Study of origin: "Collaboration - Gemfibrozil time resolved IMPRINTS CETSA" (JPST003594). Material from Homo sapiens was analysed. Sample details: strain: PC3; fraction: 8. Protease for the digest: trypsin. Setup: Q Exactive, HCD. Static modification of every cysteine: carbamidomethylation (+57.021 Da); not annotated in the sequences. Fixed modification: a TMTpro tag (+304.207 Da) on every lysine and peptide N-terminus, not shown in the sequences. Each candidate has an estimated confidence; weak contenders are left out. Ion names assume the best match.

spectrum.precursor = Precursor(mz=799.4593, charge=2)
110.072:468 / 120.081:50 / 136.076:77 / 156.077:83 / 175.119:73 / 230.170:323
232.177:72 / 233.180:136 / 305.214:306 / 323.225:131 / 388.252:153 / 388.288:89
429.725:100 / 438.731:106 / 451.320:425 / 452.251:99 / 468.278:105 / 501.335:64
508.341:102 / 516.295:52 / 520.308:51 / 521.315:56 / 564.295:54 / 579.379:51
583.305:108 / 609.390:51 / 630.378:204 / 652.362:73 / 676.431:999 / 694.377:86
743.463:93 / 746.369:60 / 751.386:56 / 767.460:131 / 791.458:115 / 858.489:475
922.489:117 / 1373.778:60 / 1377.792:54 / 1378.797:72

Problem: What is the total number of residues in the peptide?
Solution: 8 residues in total.

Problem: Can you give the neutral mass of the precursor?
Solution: 1596.904 Da [(m/z − 1.00728) × 2].

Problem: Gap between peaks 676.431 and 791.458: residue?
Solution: Observed 115.027, residue mass 115.027, matched to aspartate (D).

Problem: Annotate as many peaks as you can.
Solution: 451.320 = y1 +K | 579.379 = y2 +Q | 676.431 = y3 +P | 791.458 = y4 +D | 452.251 = b1 +M[+15.9949] | 694.377 = b3 +LE | 922.489 = b5 +ID | 501.335 = b2-64 | 630.378 = b3-64 | 743.463 = b4-64 | 858.489 = b5-64 | 767.460 = parent-64(2+) | 305.214 = tag ion

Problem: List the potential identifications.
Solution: {"M[+15.9949]LEIDPQK": "99%"}